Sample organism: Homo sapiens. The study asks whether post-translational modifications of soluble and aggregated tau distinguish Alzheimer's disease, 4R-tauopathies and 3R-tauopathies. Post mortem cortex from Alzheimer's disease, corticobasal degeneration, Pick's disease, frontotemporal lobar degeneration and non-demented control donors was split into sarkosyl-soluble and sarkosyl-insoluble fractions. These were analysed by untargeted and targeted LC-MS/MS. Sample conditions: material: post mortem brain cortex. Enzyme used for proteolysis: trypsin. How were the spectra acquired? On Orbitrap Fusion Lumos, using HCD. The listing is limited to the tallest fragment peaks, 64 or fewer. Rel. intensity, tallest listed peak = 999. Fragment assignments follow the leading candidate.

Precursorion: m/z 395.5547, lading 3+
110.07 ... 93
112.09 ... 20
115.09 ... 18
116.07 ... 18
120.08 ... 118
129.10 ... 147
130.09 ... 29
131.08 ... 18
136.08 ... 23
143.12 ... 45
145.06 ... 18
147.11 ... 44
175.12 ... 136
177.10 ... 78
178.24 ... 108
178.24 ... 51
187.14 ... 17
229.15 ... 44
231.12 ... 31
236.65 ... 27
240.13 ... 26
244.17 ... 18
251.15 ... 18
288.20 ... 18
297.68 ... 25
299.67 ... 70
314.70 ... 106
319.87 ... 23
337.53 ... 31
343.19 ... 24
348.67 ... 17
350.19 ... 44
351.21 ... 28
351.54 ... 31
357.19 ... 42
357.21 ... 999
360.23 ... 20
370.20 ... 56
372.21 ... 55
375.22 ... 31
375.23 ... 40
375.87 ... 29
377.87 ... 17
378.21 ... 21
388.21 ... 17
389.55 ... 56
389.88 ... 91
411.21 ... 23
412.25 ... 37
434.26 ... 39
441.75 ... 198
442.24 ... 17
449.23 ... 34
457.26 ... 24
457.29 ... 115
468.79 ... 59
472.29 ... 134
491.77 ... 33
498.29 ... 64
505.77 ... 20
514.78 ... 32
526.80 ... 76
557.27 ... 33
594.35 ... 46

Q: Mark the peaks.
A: 175.12 -> y1 +R | 288.20 -> y2 +I | 375.23 -> y3 +S | 472.29 -> y4 +P | 236.65 -> y4^2+ | 314.70 -> y5^2+ +R | 372.21 -> y6^2+ +D | 357.21 -> y9^3+ +GLR | 442.24 -> b4 | 557.27 -> b5 +D | 357.19 -> b6^2+ +R | 449.23 -> b8^2+ +PS | 505.77 -> b9^2+ +I | 441.75 -> y7-NH3^2+ | 498.29 -> y8-NH3^2+ | 526.80 -> y9-NH3^2+ | 348.67 -> b6-NH3^2+ | 145.06 -> a2 | 389.55 -> p-H2O^3+ | 389.88 -> p-NH3^3+ | 112.09 -> imm(R-NH3)

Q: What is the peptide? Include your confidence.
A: DGLRDRPSIR - 99%